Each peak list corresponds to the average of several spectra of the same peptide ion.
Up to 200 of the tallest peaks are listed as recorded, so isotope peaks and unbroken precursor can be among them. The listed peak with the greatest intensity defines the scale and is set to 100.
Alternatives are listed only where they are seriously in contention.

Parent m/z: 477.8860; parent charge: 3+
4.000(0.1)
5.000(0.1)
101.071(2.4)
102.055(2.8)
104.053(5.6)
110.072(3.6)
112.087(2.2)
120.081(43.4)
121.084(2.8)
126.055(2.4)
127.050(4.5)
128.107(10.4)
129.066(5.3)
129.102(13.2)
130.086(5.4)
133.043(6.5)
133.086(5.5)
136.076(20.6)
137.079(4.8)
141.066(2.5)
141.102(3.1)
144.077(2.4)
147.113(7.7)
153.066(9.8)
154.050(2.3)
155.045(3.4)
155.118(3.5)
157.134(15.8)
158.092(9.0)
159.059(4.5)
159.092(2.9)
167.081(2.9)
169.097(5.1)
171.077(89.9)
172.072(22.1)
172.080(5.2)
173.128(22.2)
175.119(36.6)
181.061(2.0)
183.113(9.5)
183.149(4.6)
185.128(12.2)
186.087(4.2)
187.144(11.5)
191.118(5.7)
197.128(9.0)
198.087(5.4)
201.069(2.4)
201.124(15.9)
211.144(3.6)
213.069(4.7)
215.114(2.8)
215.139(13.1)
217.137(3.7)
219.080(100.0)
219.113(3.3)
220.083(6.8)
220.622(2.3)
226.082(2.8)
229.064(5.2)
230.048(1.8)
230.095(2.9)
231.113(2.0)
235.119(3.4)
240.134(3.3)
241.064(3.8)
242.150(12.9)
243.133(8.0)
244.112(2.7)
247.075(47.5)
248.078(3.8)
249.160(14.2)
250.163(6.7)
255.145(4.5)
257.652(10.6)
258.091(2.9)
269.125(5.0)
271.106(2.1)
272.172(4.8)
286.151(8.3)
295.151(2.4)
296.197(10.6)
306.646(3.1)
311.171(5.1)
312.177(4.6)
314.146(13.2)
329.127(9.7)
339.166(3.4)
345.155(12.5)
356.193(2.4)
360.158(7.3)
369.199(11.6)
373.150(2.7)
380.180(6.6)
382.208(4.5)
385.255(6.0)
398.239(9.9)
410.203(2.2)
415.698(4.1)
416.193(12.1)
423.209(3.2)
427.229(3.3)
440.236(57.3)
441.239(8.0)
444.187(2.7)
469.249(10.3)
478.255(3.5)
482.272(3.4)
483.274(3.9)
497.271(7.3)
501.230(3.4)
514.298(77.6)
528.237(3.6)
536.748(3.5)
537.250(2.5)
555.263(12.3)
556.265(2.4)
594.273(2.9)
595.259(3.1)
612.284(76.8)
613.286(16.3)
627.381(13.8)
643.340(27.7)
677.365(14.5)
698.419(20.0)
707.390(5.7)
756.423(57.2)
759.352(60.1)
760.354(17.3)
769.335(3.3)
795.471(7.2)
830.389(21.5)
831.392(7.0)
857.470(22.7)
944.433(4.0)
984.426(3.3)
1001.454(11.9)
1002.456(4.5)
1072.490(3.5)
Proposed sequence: DMLAGNAFGDAGHR (prob. 0.99)
Source protein: Phosphoribosylamine--glycine ligase (purD, P15640); Protein's organism: Escherichia coli
Peak labels:
mz,ion
219.080,a2
612.284,y6
759.352,y7
440.236,y4
247.075,b2
120.081,immonium F
175.119,y1
172.072,internal-GN
830.389,y8
760.354,y7 13C
613.286,y6 13C
157.134,internal-LA-CO
314.146,internal-AGNA
242.150,internal-LAG
555.263,y5
185.128,internal-LA
1001.454,y10
369.199,y3
158.092,y1-NH3
441.239,y4 13C
360.158,b3
831.392,y8 13C
220.083,a2 13C
380.180,y7++
191.118,internal-AF-CO
104.053,immonium M
129.066,internal-AG
229.064,b2-H2O
1002.456,y10 13C
186.087,internal-NA
415.698,y8++
944.433,y9
248.078,b2 13C
528.237,y11-NH3++
110.072,immonium H
536.748,y11++
1072.490,y11
501.230,y10++
219.113,internal-AF
984.426,y10-NH3
423.209,y4-NH3
306.646,y6++
595.259,y6-NH3
594.273,y6-H2O
121.084,immonium F 13C
537.250,y11++ 13C
556.265,y5 13C
101.071,internal-AG-CO
356.193,internal-LAGN
144.077,internal-GN-CO
295.151,y2-NH3
220.622,y4++
112.087,immonium R-NH3

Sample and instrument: Sample: Escherichia coli. Fragmentation technique: HCD.